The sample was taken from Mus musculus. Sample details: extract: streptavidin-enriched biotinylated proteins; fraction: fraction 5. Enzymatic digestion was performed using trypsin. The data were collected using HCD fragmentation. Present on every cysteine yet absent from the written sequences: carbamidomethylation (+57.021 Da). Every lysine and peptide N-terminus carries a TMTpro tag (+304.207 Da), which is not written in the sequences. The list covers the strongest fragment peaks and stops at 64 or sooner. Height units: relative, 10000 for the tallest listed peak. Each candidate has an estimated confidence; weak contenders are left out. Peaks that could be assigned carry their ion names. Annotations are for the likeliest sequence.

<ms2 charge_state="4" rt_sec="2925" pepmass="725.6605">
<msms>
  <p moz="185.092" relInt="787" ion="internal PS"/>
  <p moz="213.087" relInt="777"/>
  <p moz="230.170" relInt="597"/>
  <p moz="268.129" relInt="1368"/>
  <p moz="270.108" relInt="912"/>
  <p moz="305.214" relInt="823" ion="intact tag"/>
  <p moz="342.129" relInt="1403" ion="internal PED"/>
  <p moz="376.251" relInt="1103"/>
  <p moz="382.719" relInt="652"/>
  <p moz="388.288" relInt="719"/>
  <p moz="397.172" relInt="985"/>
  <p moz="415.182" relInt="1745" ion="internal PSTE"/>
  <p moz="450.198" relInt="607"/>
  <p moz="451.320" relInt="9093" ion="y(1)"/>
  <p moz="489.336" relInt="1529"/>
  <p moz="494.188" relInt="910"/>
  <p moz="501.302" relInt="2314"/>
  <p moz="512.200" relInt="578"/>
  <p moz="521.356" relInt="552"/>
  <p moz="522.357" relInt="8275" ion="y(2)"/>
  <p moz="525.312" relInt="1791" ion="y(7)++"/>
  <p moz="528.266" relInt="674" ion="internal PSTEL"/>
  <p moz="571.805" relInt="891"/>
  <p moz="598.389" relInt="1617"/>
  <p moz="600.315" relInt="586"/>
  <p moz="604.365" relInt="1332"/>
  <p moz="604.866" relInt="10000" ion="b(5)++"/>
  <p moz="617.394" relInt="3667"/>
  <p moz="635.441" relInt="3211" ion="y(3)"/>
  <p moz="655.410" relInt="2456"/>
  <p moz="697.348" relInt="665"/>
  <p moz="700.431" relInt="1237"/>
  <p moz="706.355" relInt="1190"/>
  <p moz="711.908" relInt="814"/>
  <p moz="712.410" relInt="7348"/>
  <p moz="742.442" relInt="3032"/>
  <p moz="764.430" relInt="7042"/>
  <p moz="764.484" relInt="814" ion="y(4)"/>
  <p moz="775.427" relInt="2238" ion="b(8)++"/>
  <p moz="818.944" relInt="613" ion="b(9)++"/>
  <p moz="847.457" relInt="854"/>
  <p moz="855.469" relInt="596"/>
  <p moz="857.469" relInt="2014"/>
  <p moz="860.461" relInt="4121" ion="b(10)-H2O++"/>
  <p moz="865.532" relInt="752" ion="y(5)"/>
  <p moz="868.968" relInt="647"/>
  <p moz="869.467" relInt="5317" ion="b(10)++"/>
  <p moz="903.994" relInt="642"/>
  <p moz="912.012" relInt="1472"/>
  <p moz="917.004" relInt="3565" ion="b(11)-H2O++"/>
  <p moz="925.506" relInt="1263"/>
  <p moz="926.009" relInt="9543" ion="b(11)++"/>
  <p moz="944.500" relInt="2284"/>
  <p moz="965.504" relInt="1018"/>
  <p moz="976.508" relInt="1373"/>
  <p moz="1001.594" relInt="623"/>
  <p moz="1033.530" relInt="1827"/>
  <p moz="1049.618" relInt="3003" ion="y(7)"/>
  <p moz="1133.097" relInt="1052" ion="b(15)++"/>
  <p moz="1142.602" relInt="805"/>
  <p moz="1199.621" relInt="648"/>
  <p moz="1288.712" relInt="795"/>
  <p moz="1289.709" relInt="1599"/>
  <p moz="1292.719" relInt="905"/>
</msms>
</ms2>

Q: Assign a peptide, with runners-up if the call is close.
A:
* SQQQKPEDSTIPSTELAK (99%)

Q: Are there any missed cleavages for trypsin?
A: Missed sites: 0.

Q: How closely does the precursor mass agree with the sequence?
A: m/z calculated: 725.6603. Resulting error: +0.3 ppm.

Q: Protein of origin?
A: 26S proteasome non-ATPase regulatory subunit 8 (Psmd8, Q9CX56), residues 323 to 340.

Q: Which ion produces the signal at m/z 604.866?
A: m/z 604.866 corresponds to b(5)++, i.e. the first 5 residues (SQQQK), charge 2+.